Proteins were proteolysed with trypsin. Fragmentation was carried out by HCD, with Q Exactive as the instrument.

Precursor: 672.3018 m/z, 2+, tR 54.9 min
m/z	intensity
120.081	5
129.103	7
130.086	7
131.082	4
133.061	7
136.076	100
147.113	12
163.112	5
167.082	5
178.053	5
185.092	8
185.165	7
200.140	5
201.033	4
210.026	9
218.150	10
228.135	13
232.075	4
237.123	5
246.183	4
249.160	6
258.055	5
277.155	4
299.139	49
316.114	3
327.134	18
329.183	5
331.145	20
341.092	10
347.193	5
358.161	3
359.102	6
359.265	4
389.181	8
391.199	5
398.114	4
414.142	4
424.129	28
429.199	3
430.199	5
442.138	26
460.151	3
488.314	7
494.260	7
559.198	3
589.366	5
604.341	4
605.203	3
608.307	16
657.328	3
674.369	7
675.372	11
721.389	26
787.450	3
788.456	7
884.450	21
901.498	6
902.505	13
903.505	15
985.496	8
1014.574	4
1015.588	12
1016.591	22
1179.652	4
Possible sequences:
1. C[Pyro-carbamidomethyl]GGTTYLNFEAK | medium
Neutral mass: 1342.589 Da
Peak identities:
ion	m/z
immonium F	120.081
y1-18	129.103
y1-17	130.086
immonium Y	136.076
y1	147.113
y2-18	200.140
b2	201.033
y2	218.150
int. LN	228.135
int. YL-28	249.160
b3	258.055
int. YL	277.155
y3-18	329.183
b4-18	341.092
y3	347.193
b4	359.102
int. YLN	391.199
b5-18	442.138
b5	460.151
y4	494.260
b6-18	605.203
y5	608.307
y6	721.389
y7	884.450
y8	985.496